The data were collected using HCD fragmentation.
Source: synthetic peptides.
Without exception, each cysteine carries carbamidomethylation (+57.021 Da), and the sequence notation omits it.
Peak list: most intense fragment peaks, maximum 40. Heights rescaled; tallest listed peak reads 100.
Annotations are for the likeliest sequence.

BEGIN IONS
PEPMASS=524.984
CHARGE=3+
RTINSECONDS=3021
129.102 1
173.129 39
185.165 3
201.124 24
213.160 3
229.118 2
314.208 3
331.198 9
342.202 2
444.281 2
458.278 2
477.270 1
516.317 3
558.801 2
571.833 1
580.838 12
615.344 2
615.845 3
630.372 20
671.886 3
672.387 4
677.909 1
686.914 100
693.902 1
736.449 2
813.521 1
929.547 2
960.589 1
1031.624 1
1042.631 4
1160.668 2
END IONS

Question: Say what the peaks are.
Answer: y3 +PSK = 331.198 | y4 +L = 444.281 | y7 +QKL = 813.521 | y8 +F = 960.589 | y9 +A = 1031.624 | y9^2 = 516.317 | y10 +E = 1160.668 | y10^2 = 580.838 | y11^2 +V = 630.372 | y12^2 +L = 686.914 | y12^3 = 458.278 | y13^2 +V = 736.449 | b2 +TV = 201.124 | b3 +L = 314.208 | y1-H2O = 129.102 | y10-H2O^2 = 571.833 | y12-H2O^2 = 677.909 | a2 = 173.129 | internal VL-CO = 185.165 | internal VL = 213.160 | internal VE = 229.118 | internal LVE = 342.202

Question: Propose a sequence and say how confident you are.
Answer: TVLVEAFQKLLPSK
Conf.: 99%